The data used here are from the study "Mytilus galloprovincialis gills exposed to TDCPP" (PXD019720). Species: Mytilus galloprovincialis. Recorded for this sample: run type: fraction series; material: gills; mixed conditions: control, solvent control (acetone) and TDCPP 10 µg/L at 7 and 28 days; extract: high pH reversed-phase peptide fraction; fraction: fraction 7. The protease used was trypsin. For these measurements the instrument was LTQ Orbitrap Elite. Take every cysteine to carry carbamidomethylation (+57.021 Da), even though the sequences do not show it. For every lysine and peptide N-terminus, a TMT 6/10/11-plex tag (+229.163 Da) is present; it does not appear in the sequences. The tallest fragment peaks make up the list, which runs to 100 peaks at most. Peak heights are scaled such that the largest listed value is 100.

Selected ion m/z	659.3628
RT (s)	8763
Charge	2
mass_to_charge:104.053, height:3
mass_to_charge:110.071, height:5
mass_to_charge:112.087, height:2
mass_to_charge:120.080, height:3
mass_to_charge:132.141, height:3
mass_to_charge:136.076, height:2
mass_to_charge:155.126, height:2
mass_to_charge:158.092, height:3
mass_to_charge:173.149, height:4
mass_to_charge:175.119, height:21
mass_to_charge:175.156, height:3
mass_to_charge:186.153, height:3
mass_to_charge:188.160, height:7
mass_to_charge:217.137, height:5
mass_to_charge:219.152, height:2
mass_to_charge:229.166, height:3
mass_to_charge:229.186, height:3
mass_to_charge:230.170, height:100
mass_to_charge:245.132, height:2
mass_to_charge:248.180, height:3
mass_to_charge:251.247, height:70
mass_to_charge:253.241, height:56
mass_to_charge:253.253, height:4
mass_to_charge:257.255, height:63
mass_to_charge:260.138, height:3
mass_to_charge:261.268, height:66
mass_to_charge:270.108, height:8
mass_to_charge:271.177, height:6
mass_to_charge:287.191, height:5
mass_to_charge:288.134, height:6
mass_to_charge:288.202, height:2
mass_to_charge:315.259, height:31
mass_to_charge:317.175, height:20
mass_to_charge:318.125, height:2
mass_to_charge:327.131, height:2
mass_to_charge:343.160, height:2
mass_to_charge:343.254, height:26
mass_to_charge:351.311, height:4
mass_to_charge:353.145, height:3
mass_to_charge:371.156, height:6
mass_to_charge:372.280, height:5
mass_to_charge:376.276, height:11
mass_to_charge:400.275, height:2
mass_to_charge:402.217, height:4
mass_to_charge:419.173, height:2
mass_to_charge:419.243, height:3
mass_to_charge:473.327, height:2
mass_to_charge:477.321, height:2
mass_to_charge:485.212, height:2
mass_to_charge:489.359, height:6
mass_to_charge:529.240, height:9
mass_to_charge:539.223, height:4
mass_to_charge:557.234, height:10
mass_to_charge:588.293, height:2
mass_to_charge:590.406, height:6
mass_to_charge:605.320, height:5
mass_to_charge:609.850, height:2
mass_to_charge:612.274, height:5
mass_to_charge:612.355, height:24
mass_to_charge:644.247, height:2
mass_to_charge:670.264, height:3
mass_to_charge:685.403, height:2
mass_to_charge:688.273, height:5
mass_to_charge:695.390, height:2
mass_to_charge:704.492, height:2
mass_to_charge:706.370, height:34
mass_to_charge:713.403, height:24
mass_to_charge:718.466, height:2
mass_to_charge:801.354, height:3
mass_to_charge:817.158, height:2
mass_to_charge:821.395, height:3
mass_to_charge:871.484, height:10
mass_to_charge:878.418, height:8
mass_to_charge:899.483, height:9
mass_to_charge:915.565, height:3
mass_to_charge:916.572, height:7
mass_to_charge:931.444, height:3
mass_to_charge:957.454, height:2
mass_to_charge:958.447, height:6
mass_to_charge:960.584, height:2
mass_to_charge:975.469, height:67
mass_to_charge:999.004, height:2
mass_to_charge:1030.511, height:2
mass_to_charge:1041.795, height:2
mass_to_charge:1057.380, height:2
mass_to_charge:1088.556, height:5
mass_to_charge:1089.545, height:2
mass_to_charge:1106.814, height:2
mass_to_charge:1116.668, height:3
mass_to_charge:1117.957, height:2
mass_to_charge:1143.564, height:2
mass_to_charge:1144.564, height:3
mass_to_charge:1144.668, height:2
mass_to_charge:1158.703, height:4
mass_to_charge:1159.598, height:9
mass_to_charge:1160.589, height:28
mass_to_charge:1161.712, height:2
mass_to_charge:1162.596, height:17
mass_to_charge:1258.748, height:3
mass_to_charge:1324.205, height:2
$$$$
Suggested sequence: LPGDTWMIR
Confidence: 0.99
Backbone bonds with an ion: 8 of 8
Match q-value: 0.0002
Order not fixed by the main ion series: none
Matched peaks:
104.053	immonium M
112.087	immonium R-NH3
158.092	y1-NH3
175.119	y1
230.170	tag ion
270.108	internal-PGD
271.177	y2-NH3
288.202	y2
315.259	a1
343.254	b1
371.156	internal-PGDT
402.217	y3-NH3
419.173	internal-TWM
419.243	y3
557.234	internal-PGDTW
588.293	y4-NH3
605.320	y4
612.355	b4
685.403	a5
688.273	internal-PGDTWM
695.390	b5-H2O
706.370	y5
713.403	b5
821.395	y6
871.484	a6
878.418	y7
899.483	b6
957.454	y8-H2O
958.447	y8-NH3
975.469	y8